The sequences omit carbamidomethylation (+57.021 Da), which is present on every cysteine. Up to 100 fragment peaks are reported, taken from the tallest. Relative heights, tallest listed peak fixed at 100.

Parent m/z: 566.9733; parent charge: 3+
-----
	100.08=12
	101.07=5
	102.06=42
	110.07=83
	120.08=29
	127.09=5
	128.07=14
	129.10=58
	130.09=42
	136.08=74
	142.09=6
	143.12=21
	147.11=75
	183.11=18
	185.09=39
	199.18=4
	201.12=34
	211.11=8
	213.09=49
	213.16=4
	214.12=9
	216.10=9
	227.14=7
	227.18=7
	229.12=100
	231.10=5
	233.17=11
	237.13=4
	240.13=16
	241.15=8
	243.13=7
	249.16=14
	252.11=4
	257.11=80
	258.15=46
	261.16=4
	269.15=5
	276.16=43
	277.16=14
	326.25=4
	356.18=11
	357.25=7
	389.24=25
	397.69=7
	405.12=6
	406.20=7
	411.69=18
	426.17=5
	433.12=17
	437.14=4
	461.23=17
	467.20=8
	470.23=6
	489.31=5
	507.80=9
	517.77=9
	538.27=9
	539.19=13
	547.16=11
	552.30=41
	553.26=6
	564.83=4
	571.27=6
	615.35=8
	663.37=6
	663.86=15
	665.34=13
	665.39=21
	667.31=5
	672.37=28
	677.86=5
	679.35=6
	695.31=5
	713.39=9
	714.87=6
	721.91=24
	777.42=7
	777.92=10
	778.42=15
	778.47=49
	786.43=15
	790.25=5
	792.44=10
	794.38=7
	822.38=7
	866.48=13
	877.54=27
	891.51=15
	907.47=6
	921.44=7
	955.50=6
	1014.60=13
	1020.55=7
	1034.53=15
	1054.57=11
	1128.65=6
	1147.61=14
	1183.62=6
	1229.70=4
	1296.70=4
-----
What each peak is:
147.11: y1
276.16: y2
389.24: y3
552.30: y4
665.39: y5
778.47: y6
877.54: y7
1014.60: y8
507.80: y8++
1128.65: y9
564.83: y9++
1229.70: y10
615.35: y10++
672.37: y11++
721.91: y12++
786.43: y13++
128.07: b1
257.11: b2
356.18: b3
470.23: b4
571.27: b5
822.38: b7
411.69: b7++
921.44: b8
461.23: b8++
1034.53: b9
517.77: b9++
1147.61: b10
129.10: y1-H2O
130.09: y1-NH3
258.15: y2-H2O
663.37: y11-H2O++
663.86: y11-NH3++
713.39: y12-NH3++
777.42: y13-H2O++
777.92: y13-NH3++
553.26: b5-H2O
667.31: b6-H2O
100.08: a1
229.12: a2
794.38: a7
199.18: int. LI-CO
213.16: int. VL
214.12: int. VN
216.10: int. NT
227.18: int. LI
237.13: int. HV
243.13: int. IE
249.16: int. IY-CO
252.11: int. NH
277.16: int. IY
326.25: int. VLI
406.20: int. YIE
467.20: int. NTNH
489.31: int. VLIY
102.06: Imm-E
110.07: Imm-H
136.08: Imm-Y
778.42: y13-NH3++ M+1
Possible sequences:
1. [Delta:H(2)C(2)]-TEVNTNHVLIYIEK (70%)
2. another sequence or form (30%)

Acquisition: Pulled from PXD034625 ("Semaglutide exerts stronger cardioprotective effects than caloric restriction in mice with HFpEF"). Organism: Mus musculus. Sample details: material: blood plasma. Cleavage enzyme: trypsin. MS2 fragmentation method: HCD.